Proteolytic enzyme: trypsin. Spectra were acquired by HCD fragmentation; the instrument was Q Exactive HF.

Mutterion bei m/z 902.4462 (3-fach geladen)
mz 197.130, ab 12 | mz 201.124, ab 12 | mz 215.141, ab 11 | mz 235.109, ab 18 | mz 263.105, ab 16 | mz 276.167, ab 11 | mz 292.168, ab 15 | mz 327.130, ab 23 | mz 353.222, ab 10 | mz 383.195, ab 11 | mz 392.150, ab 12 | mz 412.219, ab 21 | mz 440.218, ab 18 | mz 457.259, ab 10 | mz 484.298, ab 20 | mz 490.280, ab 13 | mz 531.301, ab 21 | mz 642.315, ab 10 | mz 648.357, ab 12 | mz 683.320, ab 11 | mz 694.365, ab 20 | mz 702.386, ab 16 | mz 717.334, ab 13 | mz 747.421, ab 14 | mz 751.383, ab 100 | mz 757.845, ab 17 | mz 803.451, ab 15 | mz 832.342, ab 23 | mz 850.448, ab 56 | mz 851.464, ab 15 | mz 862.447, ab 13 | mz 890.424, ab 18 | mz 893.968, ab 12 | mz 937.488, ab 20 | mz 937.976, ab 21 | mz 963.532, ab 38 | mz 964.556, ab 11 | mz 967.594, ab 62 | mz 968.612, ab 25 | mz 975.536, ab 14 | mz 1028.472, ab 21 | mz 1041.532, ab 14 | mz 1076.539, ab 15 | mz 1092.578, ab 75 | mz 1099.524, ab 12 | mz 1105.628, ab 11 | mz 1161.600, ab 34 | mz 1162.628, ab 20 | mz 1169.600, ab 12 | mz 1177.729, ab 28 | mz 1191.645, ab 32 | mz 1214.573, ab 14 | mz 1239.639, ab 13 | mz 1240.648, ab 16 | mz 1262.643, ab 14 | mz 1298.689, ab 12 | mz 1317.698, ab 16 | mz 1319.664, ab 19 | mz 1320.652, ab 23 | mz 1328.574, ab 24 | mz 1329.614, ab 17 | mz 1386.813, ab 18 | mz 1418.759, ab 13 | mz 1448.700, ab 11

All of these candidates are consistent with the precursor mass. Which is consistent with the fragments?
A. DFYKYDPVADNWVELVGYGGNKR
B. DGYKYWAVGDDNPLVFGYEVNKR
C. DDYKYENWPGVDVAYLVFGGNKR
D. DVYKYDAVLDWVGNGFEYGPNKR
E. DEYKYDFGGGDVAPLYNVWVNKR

A = DFYKYDPVADNWVELVGYGGNKR.

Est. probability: 90%
Fragment ions: y7+ at 751.383, y10+ at 1092.578, y8+ at 850.448, y9+ at 963.532, y11+ at 1191.645, b11+ at 1328.574, b6+ at 832.342, y5+ at 531.301, b8+ at 1028.472, y17++ at 937.488, y6+ at 694.365, a2+ at 235.109, b12++ at 757.845, b2+ at 263.105, y19++ at 1076.539, YK internal at 292.168, b5+ at 717.334, b9+ at 1099.524, PV internal at 197.130, PVADNW internal at 683.320, DPVA internal at 383.195, y4-NH3+ at 457.259